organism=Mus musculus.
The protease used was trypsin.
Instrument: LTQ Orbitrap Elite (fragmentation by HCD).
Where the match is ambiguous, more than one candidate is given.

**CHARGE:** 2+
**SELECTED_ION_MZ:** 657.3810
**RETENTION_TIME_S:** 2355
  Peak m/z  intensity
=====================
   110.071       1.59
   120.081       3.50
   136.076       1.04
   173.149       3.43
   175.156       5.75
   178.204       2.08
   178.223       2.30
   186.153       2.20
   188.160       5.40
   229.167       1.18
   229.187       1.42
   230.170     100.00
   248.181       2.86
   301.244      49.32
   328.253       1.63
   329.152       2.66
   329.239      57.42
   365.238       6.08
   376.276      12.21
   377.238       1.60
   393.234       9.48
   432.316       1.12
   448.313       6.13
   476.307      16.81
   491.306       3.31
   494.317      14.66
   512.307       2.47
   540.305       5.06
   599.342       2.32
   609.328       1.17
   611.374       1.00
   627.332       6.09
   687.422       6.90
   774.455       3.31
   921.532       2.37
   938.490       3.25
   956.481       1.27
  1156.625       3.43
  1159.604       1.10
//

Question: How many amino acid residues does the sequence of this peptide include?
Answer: The peptide is 7 residues long.

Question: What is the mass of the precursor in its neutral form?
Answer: Neutral mass = 2 × (m/z − 1.00728) = 1312.747 Da.

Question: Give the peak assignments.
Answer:
* 120.081 = imm F
* 136.076 = imm Y
* 230.170 = whole tag
* 365.238 = a1
* 376.276 = y1
* 393.234 = b1
* 491.306 = y2
* 512.307 = a2
* 540.305 = b2
* 599.342 = a3
* 609.328 = b3-H2O
* 627.332 = b3
* 687.422 = y4
* 774.455 = y5
* 921.532 = y6
* 938.490 = b6

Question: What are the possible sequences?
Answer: (tmt)-YFSPVDK(tmt) [99%]

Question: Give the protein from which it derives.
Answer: Trifunctional enzyme subunit alpha, mitochondrial (Hadha, Q8BMS1), residues 499 to 505.

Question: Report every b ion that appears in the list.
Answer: b1, b2, b3 and b6.

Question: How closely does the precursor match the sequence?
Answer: Theoretical m/z = 657.3789, thus error = +3.2 ppm.